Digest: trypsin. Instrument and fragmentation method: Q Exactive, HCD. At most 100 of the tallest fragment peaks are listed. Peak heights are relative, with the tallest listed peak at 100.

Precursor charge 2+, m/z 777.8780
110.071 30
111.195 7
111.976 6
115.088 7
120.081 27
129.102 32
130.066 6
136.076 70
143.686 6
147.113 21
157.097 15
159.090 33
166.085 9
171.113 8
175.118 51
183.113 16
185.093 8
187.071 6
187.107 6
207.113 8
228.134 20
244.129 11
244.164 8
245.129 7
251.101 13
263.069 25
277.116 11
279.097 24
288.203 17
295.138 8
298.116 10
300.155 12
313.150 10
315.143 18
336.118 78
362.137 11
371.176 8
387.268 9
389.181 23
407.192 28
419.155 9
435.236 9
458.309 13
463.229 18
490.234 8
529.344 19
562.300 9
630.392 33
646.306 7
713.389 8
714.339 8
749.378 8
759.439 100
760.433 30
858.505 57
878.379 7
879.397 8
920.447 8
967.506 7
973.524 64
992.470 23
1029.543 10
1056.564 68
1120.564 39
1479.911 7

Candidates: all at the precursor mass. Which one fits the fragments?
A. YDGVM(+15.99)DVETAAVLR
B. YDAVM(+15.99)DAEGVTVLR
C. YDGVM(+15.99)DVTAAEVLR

Best fit: A
Matched b and y ions per candidate: 12 for A, 4 for B and 9 for C.

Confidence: almost certain
Ions assigned: 175.118 is y(1), 288.203 is y(2), 387.268 is y(3), 458.309 is y(4), 529.344 is y(5), 630.392 is y(6), 759.439 is y(7), 858.505 is y(8), 973.524 is y(9), 1120.564 is y(10), 279.097 is b(2), 336.118 is b(3), 1056.564 is y(10)-CH4SO, 251.101 is a(2), 129.102 is internal-GV-CO, 157.097 is internal-GV, 171.113 is internal-AV, 244.129 is internal-TAA, 263.069 is internal-M(+15.99)D, 362.137 is internal-VM(+15.99)D, 419.155 is internal-DGVM(+15.99), 136.076 is imm(Y)